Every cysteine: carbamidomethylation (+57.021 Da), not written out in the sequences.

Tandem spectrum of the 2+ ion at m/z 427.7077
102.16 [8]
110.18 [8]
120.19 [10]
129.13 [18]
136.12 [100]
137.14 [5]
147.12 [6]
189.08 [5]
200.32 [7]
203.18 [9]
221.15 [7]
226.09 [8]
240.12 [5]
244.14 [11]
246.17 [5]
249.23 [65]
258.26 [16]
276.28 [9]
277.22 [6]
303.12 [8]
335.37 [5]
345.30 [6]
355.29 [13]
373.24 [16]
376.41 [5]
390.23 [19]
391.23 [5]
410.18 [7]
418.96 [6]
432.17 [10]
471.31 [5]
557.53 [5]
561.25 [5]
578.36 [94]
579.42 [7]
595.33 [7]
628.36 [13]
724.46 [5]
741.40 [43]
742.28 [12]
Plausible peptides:
1) LYGMNEK - confident, 99%
Mods: none | Calculated monoisotopic mass: 853.4004 Da | Precursor mass error: +0.5 ppm | Intensity explained: 69% | Backbone bonds with an ion: 5 of 6 | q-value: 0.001 | From protein: Small ribosomal subunit protein uS4 (rpsD, Q9RSJ7) | Protein positions: 63-69 | Organism: Deinococcus radiodurans | Observed mass: 853.401 Da | Order not shown by the fragments: G3-M4
Fragment matches:
102.16 [8] none
110.18 [8] none
120.19 [10] none
129.13 [18] y1-H2O
136.12 [100] Imm-Y
137.14 [5] none
147.12 [6] y1
189.08 [5] none
200.32 [7] none
203.18 [9] none
221.15 [7] none
226.09 [8] none
240.12 [5] none
244.14 [11] none
246.17 [5] none
249.23 [65] a2
258.26 [16] y2-H2O
276.28 [9] y2
277.22 [6] b2
303.12 [8] none
335.37 [5] none
345.30 [6] none
355.29 [13] none
373.24 [16] y3-NH3
376.41 [5] none
390.23 [19] y3
391.23 [5] y3 13C
410.18 [7] none
418.96 [6] precursor-H2O^2
432.17 [10] none
471.31 [5] none
557.53 [5] none
561.25 [5] none
578.36 [94] y5
579.42 [7] none
595.33 [7] none
628.36 [13] none
724.46 [5] y6-NH3
741.40 [43] y6
742.28 [12] y6 13C

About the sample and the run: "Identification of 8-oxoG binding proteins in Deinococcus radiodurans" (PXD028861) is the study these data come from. Sample: Deinococcus radiodurans R1 = ATCC 13939 = DSM 20539. Conditions of this sample: strain: R1 (ATCC 13939); material: whole-cell lysate; genotype: wild type; treatment: 8-oxoG-modified RNA bait; medium: TGY; time: harvested at OD600 0.8; extract: RNA affinity pull-down eluate. Digestion: trypsin. Tandem mass spectra were obtained by HCD. Fragments were measured at unit resolution, so match them within 0.5 m/z.